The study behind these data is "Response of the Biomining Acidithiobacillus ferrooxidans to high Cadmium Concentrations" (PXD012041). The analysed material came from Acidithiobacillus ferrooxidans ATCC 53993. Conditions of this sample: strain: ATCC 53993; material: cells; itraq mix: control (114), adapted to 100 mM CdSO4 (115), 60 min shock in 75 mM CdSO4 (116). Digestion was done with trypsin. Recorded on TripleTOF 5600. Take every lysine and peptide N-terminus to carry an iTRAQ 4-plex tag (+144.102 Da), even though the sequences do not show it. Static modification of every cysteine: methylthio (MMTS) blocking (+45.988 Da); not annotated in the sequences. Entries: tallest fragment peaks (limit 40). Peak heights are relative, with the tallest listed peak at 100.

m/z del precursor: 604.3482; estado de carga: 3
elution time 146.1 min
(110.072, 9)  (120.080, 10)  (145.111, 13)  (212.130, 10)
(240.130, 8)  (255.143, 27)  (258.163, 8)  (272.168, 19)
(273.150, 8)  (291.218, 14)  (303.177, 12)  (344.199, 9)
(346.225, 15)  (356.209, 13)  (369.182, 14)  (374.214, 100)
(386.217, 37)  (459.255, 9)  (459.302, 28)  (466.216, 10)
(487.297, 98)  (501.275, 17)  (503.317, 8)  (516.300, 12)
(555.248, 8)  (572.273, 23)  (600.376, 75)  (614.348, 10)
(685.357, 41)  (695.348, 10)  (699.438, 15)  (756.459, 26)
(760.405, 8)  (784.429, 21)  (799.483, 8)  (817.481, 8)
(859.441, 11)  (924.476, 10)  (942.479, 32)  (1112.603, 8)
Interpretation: ASAILVGIGTVLADNPR
How sure: 99%
Lower-ranked matches: nothing close
Modified residues: only the fixed ones
Molecular formula: C77[13C]3H139N22[15N]O24
Backbone bonds with an ion: 12 of 16
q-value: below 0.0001
Neutral mass: 1810.023 Da
Ions assigned:
374.214,b(3)+
487.297,b(4)+
600.376,b(5)+
685.357,y(6)+
386.217,y(3)+
942.479,y(9)+
459.302,a(4)+
255.143,y(2)-NH3+
756.459,b(7)+
572.273,y(5)+
784.429,y(7)+
272.168,y(2)+
699.438,b(6)+
346.225,a(3)+
369.182,y(3)-NH3+
356.209,b(3)-H2O+
303.177,b(2)+
924.476,y(9)-H2O+
555.248,y(5)-NH3+
1112.603,y(11)+